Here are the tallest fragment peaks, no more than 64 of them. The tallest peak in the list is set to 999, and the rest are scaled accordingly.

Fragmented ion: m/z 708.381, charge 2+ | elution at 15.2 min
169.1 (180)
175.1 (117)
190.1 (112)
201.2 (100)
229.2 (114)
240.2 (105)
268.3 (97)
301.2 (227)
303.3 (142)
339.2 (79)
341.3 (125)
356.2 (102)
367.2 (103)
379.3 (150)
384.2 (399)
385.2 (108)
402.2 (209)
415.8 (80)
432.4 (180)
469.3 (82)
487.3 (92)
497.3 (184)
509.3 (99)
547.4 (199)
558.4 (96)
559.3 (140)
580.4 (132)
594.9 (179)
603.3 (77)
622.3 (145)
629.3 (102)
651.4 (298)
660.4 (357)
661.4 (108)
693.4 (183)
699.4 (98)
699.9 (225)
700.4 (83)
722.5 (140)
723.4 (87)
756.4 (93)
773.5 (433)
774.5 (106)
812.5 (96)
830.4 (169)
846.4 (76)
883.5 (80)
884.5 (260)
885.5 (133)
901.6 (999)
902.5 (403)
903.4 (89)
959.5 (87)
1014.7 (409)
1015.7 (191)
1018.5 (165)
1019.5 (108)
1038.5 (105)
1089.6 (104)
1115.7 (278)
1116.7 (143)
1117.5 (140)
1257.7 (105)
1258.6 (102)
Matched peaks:
175.1 → y1 +R
303.3 → y2 +K
432.4 → y3 +E
547.4 → y4 +D
660.4 → y5 +I
773.5 → y6 +I
901.6 → y7 +Q
1014.7 → y8 +I
1115.7 → y9 +T
558.4 → y9(2+)
301.2 → b3 +DGQ
402.2 → b4 +T
756.4 → b7 +IQI
883.5 → y7-H2O
884.5 → y7-NH3
384.2 → b4-H2O
497.3 → b5-H2O
487.3 → a5
699.4 → p-H2O(2+)
661.4 → y5+i
774.5 → y6+i
885.5 → y7-NH3+i
902.5 → y7+i
1015.7 → y8+i
1116.7 → y9+i
Peptide call: DGQTIQIIDEKR
Assignment confidence: 99%
Modified residues: none | Chemical formula: C59H102N18O22 | Share of listed intensity explained: 55% | Backbone bonds with an ion: 9 of 11 | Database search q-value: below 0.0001 | Source protein: Elongation factor 2 (fusA, A9A4F5) | Position in protein: 319-330 | Neutral mass: 1414.747 Da | Residues the ladder does not order: D1-Q3

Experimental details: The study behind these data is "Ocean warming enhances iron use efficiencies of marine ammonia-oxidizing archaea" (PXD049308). The sample analysed here came from Nitrosopumilus maritimus SCM1. Recorded for this sample: strain: SCM1; material: whole cells; medium: trace metal clean medium with 1 mM ammonia. Proteins were digested with trypsin. Run on Orbitrap Fusion. Fragment tolerance: 0.5 m/z.